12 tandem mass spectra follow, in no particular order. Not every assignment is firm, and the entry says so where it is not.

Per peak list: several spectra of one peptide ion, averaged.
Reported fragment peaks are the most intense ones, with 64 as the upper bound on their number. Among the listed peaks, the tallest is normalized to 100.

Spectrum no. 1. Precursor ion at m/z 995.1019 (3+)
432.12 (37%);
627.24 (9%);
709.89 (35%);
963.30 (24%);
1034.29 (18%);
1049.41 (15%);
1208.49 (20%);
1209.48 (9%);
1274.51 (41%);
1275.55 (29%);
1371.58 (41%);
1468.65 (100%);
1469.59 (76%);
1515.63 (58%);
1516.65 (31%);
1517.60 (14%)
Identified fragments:
1468.65 → y13
1469.59 → y13 13C
1515.63 → b14
1274.51 → y11
1371.58 → y12
432.12 → y3
1516.65 → b14 13C
1275.55 → y11 13C
963.30 → b8
1208.49 → b11
1034.29 → b9
1209.48 → b11 13C
Candidate: (+42.01)-MEHDAHAEASSHAVPPPEDATVDDWAR (confidence 90%)

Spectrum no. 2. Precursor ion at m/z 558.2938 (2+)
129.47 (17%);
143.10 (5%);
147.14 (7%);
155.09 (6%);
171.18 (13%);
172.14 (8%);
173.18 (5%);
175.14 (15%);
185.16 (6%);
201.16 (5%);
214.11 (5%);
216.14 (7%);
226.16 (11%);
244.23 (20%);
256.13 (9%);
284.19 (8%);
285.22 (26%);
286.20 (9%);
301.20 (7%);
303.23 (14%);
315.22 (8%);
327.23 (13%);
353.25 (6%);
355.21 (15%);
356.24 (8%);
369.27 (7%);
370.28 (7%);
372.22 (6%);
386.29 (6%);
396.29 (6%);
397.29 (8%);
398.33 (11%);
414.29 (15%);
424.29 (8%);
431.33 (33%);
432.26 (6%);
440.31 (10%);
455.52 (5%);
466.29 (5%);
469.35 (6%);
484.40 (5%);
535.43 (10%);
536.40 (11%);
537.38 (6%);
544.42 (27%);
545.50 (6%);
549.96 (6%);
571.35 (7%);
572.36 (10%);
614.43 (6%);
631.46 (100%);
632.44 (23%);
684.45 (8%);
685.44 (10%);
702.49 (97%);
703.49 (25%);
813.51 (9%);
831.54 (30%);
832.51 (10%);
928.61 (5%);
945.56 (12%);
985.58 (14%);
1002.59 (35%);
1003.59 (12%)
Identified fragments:
631.46 → y5
702.49 → y6
1002.59 → y9
431.33 → y3
831.54 → y7
544.42 → y4
285.22 → b3
703.49 → y6 13C
632.44 → y5 13C
414.29 → b4
175.14 → y1
303.23 → y2
985.58 → y9-NH3
171.18 → b2
945.56 → y8
1003.59 → y9 13C
572.36 → b6
832.51 → y7 13C
685.44 → b7
813.51 → b8
397.29 → b4-NH3
684.45 → y6-H2O
396.29 → b4-H2O
386.29 → a4
545.50 → y4 13C
614.43 → y5-NH3
432.26 → y3 13C
928.61 → y8-NH3
Candidate: LGNEASIQQR (confidence 99%)

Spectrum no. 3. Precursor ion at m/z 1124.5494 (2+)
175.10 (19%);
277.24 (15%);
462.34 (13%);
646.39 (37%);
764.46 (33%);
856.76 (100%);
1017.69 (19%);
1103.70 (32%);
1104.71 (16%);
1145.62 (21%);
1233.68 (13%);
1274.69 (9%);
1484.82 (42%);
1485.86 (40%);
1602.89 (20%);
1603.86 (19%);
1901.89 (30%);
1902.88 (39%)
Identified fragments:
856.76 → y16^2+
1484.82 → y14
1485.86 → y14 13C
1902.88 → b17 13C
646.39 → y6
764.46 → b6
1103.70 → b9
1901.89 → b17
1145.62 → y11
1602.89 → b14
1603.86 → b14 13C
175.10 → y1
1104.71 → b9 13C
277.24 → b2
462.34 → y4
1274.69 → y12
Candidate: LYMEARPLEEGLAEAIDDGR (confidence 90%)

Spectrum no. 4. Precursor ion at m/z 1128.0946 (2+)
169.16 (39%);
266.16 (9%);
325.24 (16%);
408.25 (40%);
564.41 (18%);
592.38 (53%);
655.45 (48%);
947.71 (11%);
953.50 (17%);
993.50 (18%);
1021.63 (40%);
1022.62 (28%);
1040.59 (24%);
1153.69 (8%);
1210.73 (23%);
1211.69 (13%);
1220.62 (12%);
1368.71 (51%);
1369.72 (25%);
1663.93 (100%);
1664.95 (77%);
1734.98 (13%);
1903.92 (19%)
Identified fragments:
1663.93 → y16
1664.95 → y16 13C
592.38 → b7
1368.71 → y13
655.45 → y5
1369.72 → y13 13C
1040.59 → y9
1210.73 → y11
564.41 → a7
953.50 → y8
325.24 → a4
1211.69 → y11 13C
1734.98 → y17
1153.69 → y10
Candidate: PSPAPAAPVVSAGISNPSPQWPK (confidence 90%)

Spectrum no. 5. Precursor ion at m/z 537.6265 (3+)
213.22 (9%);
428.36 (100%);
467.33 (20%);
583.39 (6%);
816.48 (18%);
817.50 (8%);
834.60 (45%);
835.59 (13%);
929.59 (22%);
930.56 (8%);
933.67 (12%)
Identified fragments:
428.36 → y4
834.60 → y8
929.59 → b9-H2O
467.33 → y9^2+
816.48 → b8-H2O
835.59 → y8 13C
933.67 → y9
930.56 → b9-H2O 13C
Candidate: QEGLSYVGLHVPVGR (confidence 60%) / none of these (confidence 40%)

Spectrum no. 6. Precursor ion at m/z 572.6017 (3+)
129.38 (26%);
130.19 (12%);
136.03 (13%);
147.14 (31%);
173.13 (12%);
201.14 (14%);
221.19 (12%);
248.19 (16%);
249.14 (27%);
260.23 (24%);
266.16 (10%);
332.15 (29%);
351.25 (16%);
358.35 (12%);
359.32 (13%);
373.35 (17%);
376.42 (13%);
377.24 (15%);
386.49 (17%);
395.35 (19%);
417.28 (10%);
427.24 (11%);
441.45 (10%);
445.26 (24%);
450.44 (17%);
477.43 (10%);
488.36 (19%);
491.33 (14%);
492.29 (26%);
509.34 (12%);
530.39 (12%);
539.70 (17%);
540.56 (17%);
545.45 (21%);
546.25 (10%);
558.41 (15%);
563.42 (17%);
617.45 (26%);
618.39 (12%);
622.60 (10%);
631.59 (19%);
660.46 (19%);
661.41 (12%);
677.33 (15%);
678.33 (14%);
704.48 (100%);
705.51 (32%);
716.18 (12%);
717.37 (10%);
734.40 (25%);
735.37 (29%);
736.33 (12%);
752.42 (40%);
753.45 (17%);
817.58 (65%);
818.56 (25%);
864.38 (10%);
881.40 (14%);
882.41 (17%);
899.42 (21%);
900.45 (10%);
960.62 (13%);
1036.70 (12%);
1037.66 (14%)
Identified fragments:
704.48 → y6
817.58 → y7
752.42 → b7
705.51 → y6 13C
147.14 → y1
249.14 → b2-NH3
492.29 → b4-NH3
617.45 → y5
818.56 → y7 13C
734.40 → b7-H2O
260.23 → y2
899.42 → b8
488.36 → y4
373.35 → y3
753.45 → b7 13C
450.44 → b8^2+
248.19 → b2-H2O
677.33 → b6-H2O
881.40 → b8-H2O
491.33 → b4-H2O
509.34 → b4
618.39 → y5 13C
266.16 → b2
900.45 → b8 13C
Candidate: QHQDADGM(+15.99)LSEDLLK (confidence 99%)

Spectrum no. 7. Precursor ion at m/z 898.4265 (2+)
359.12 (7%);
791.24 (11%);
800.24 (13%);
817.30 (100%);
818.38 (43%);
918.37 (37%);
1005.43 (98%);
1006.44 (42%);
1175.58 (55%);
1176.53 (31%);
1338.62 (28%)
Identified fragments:
817.30 → y8
1005.43 → y10
1175.58 → y12
818.38 → y8 13C
1006.44 → y10 13C
918.37 → y9
1176.53 → y12 13C
1338.62 → y13
800.24 → y8-NH3
791.24 → b7
359.12 → y3-NH3
Candidate: LQSEYGLSTPTDGANSR (confidence 90%)

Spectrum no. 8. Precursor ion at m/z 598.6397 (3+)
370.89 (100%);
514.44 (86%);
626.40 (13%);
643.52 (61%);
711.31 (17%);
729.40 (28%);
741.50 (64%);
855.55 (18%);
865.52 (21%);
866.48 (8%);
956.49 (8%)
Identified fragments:
370.89 → b6^2+ or y6^2+
514.44 → y4
643.52 → y5
729.40 → b7-H3PO4
626.40 → y5-NH3
956.49 → b9-H3PO4
Candidate: LS(+79.97)KSEDSLNPELLIR (confidence 35%) / LSKS(+79.97)EDSLNPELLIR (confidence 30%) / LSKSEDS(+79.97)LNPELLIR (confidence 20%)
Localization is not certain.

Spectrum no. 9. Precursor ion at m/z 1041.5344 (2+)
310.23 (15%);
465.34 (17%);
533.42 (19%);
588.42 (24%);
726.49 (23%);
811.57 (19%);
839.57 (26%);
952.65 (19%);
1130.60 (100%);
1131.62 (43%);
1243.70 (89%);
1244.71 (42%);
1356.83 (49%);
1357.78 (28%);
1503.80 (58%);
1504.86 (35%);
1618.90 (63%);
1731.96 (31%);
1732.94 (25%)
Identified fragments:
1130.60 → y10
1243.70 → y11
1618.90 → y14
1503.80 → y13
1356.83 → y12
1131.62 → y10 13C
1244.71 → y11 13C
1504.86 → y13 13C
1731.96 → y15
1357.78 → y12 13C
839.57 → b8
1732.94 → y15 13C
588.42 → y5
726.49 → b7
952.65 → b9
811.57 → a8
Candidate: PGPVIDFLLSNQNVNDPSR (confidence 90%)

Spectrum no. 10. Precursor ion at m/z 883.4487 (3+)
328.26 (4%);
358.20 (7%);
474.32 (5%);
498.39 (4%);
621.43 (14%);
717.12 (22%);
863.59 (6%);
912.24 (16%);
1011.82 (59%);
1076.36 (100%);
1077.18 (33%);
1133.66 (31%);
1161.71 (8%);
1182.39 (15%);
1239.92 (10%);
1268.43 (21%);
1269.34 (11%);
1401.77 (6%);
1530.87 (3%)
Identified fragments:
1076.36 → y18^2+
1011.82 → y17^2+
717.12 → y12^2+
1268.43 → y22^2+
912.24 → y15^2+
1182.39 → y20^2+
621.43 → y5
1239.92 → y21^2+
1161.71 → y10
863.59 → y7
474.32 → y4
328.26 → y3-NH3
498.39 → b5
Candidate: LGDVIEAQQFDRDALNEIFEVAR (confidence 99%)

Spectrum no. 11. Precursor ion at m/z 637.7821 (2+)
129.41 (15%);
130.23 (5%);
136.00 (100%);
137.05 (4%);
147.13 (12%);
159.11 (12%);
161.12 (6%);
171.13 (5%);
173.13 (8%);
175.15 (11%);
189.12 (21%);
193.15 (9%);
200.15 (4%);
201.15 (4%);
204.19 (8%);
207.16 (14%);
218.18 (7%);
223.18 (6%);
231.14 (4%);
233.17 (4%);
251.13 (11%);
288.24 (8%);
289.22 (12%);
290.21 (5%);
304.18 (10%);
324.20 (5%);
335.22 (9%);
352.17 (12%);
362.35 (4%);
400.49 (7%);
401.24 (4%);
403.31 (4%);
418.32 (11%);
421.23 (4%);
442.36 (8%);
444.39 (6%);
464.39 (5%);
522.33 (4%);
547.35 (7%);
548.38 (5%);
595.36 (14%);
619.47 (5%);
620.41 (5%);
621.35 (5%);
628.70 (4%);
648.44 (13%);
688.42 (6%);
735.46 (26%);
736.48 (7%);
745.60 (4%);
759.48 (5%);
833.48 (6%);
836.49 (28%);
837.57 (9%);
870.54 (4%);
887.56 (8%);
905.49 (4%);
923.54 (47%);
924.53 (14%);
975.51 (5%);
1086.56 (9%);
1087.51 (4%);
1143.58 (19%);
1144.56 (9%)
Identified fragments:
136.00 → immonium Y
923.54 → y9
836.49 → y8
735.46 → y7
189.12 → b2
1143.58 → y11
924.53 → y9 13C
648.44 → y6
352.17 → b3
289.22 → y3
147.13 → y1
418.32 → y4
1086.56 → y10
1144.56 → y11 13C
335.22 → b3-NH3
837.57 → y8 13C
736.48 → y7 13C
547.35 → y5
218.18 → y2
161.12 → a2
171.13 → b2-H2O
324.20 → a3
200.15 → y2-H2O
421.23 → b4-H2O
401.24 → y4-NH3
522.33 → b5-H2O
905.49 → y9-H2O
1087.51 → y10 13C
Candidate: MGYSTSTEEAAK (confidence 99%)

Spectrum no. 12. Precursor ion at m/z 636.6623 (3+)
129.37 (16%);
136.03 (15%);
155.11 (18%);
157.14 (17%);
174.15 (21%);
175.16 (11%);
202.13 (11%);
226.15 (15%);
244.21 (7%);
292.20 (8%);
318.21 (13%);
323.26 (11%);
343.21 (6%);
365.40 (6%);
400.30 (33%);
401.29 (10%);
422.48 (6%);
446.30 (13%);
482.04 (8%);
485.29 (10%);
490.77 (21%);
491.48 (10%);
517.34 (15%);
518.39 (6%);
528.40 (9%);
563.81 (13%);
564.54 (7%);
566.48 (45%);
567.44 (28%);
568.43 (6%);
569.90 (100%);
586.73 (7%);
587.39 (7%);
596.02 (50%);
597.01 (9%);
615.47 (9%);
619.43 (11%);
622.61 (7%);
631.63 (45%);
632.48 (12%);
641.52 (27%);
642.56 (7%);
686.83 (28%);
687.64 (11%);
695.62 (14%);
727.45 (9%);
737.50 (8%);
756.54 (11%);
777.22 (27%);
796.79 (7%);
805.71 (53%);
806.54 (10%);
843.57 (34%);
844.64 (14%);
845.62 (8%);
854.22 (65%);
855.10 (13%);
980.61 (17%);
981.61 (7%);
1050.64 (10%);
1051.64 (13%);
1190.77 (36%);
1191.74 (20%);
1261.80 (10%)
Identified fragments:
569.90 → y15^3+
854.22 → y15^2+
805.71 → y14^2+
596.02 → y10^2+
631.63 → y11^2+
1190.77 → y10
843.57 → y7
400.30 → y3
641.52 → y5
777.22 → y13^2+
490.77 → y8^2+
174.15 → a2
1191.74 → y10 13C
157.14 → y1-H2O
980.61 → y8
136.03 → immonium Y
695.62 → y12^2+
844.64 → y7 13C
756.54 → y6
202.13 → b2
175.16 → y1
401.29 → y3 13C
1261.80 → y11
528.40 → y4
482.04 → y8-H2O^2+
622.61 → y11-H2O^2+
642.56 → y5 13C
981.61 → y8 13C
365.40 → y9^3+
422.48 → y7^2+
Candidate: NSPGYQAPLHSDLKPQR (confidence 99%)

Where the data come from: Sample organism: Zea mays. Fragmentation was done with HCD. Fragment masses are of low resolution, good to about 0.5 m/z.